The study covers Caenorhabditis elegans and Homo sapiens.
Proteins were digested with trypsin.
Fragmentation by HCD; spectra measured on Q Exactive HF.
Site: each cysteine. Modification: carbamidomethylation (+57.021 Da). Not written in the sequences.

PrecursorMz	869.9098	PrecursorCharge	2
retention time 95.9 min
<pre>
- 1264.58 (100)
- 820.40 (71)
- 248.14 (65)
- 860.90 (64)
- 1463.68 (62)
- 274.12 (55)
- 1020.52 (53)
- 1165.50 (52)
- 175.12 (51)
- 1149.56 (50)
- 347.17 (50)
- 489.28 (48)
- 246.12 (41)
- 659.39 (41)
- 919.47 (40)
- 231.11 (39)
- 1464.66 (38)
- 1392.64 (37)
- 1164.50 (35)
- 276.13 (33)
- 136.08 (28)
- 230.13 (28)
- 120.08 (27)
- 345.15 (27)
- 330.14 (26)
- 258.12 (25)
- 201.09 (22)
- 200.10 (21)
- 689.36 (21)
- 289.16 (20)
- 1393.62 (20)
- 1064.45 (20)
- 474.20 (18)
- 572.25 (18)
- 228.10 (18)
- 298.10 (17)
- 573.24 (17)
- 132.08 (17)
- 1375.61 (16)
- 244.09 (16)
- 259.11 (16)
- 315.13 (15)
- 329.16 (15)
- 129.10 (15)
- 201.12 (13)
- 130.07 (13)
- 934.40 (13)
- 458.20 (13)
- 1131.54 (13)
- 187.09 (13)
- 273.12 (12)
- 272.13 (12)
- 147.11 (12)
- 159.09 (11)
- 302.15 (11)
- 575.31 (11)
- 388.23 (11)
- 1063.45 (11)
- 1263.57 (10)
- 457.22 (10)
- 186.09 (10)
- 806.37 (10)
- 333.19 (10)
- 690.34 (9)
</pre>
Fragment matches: no assignments
Candidates: not identified
Observed mass: 1737.805 Da